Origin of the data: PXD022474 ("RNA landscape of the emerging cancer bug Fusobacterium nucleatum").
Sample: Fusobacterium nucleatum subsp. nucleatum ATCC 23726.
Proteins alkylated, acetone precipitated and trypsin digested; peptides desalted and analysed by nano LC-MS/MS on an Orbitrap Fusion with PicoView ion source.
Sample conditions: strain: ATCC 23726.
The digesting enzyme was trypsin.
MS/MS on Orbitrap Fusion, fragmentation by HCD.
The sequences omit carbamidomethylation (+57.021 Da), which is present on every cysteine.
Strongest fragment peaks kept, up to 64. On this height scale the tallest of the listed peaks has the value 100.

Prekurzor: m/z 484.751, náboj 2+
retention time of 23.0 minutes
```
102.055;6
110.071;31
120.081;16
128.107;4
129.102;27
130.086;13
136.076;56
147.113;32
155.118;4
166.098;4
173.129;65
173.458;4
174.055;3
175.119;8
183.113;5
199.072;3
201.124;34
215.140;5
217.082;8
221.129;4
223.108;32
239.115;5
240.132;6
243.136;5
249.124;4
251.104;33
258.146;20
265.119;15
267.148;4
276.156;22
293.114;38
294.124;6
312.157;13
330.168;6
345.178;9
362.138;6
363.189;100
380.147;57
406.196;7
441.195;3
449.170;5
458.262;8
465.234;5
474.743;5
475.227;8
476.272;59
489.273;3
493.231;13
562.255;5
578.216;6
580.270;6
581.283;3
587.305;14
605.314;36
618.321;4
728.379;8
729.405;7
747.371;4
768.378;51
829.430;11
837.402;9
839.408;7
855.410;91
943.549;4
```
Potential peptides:
  ISYEISEK (prob. 99%)
Modifications: none
Theoretical neutral mass: 967.4862 Da
Bond coverage: 7 of 7
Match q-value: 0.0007
From protein: Pseudaminic acid synthase (pseI, D5RFF8)
Taxon: Fusobacterium nucleatum
Observed mass: 967.487 Da
Annotation:
immonium E 102.06
y1-H2O 129.10
y1-NH3 130.09
immonium Y 136.08
y1 147.11
a2 173.13
b2-H2O 183.11
internal-SE-H2O 199.07
b2 201.12
internal-EI-CO 215.14
internal-SE 217.08
internal-SY-CO 223.11
internal-EI 243.14
internal-SY 251.10
y2-H2O 258.15
internal-YE-CO 265.12
y2 276.16
internal-YE 293.11
internal-EIS-H2O 312.16
internal-EIS 330.17
y3-H2O 345.18
internal-SYE-H2O 362.14
y3 363.19
internal-SYE 380.15
internal-YEI 406.20
y4-H2O 458.26
a4 465.23
y4 476.27
b4 493.23
y5-H2O 587.31
y5 605.31
y6 768.38
y7-H2O 837.40
y7 855.41